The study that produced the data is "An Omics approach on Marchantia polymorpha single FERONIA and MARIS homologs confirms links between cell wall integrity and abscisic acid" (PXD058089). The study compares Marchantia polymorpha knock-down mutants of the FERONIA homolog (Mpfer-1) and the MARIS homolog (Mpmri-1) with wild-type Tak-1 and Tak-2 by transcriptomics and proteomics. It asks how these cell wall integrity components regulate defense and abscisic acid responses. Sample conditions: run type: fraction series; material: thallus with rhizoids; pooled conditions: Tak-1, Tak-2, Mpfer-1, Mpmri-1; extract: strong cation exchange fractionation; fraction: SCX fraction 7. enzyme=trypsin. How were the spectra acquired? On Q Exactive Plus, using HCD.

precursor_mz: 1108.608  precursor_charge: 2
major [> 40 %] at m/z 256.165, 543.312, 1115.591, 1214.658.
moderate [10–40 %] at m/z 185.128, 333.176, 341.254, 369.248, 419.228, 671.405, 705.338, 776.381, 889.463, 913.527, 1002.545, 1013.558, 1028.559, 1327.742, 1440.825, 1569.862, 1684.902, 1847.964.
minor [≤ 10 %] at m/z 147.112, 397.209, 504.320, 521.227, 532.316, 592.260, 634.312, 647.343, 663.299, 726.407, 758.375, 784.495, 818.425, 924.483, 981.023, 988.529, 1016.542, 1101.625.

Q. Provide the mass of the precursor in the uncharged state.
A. 2215.201 Da, where the mass equals 2 times (m/z − 1.00728).

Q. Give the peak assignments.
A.
| m/z | ion |
|---|---|
| 147.112 | y1 |
| 185.128 | b2 |
| 256.165 | b3 |
| 333.176 | y3 |
| 341.254 | a4 |
| 369.248 | b4 |
| 397.209 | PLGE internal |
| 419.228 | AALY internal |
| 504.320 | a5 |
| 532.316 | b5 |
| 543.312 | y5 |
| 647.343 | b6 |
| 671.405 | y6 |
| 758.375 | b7-H2O |
| 776.381 | b7 |
| 784.495 | y7 |
| 889.463 | b8 |
| 913.527 | y8 |
| 924.483 | y16^2 |
| 981.023 | y17^2 |
| 1002.545 | b9 |
| 1016.542 | y18^2 |
| 1028.559 | y9 |
| 1101.625 | b10 |
| 1115.591 | y10 |
| 1214.658 | y11 |
| 1327.742 | y12 |
| 1440.825 | y13 |
| 1569.862 | y14 |
| 1684.902 | y15 |
| 1847.964 | y16 |

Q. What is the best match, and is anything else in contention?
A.
#1 IAALYDELLVSDELKPLGEK: confident

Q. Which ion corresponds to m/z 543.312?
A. The peak at m/z 543.312 comes from y5, that is, the last 5 residues (PLGEK), charge 1+.

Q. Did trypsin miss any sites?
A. No site was missed.

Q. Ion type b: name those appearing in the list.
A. b2, b3, b4, b5, b6, b7, b8, b9 and b10.